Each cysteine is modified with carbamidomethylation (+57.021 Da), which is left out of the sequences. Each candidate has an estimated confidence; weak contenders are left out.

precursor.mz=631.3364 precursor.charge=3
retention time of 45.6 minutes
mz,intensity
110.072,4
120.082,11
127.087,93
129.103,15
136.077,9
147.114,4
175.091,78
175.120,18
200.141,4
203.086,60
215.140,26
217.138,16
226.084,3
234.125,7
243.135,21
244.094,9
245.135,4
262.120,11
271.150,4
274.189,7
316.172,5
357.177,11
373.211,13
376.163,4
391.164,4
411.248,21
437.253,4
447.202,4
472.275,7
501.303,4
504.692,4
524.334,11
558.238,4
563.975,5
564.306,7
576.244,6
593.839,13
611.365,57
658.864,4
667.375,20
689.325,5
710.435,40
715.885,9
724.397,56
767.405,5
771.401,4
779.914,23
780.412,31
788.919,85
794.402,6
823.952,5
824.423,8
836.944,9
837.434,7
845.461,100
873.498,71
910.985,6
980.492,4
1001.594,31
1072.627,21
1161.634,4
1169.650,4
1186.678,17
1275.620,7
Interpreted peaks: {"y1": 175.12, "y2": 274.19, "y3": 411.25, "y4": 524.33, "y5": 611.37, "y6": 710.44, "y7": 873.50, "y7++": 437.25, "y8": 1001.59, "y8++": 501.30, "y9": 1072.63, "y10": 1186.68, "y10++": 593.84, "y11++": 667.38, "y12++": 724.40, "y13++": 788.92, "y14++": 845.46, "y14+++": 563.98, "y15++": 910.99, "b2": 203.09, "b3": 316.17, "y10-NH3": 1169.65, "y11-NH3++": 658.86, "y12-NH3++": 715.89, "y13-H2O++": 779.91, "y13-NH3++": 780.41, "y14-NH3++": 836.94, "a2": 175.09, "internal AK": 200.14, "internal IE-CO": 215.14, "internal MI-CO": 217.14, "internal EN-H2O": 226.08, "internal NF-CO": 234.13, "internal IE": 243.14, "internal EN": 244.09, "internal MI": 245.14, "internal NF": 262.12, "internal IEN": 357.18, "internal NFN": 376.16, "internal ENF": 391.16, "internal NFNA": 447.20, "imm. H": 110.07, "imm. F": 120.08, "imm. Y": 136.08, "y14+++ isotope": 564.31}
Best candidate: AMIENFNAKYVSLHVR (confident)
Modifications: none
Explained intensity: 82%
Bonds covered: 15 of 15
Order not shown by the fragments: none

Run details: The sample is from Homo sapiens. Proteins were proteolysed with trypsin. Method used for fragmentation: HCD.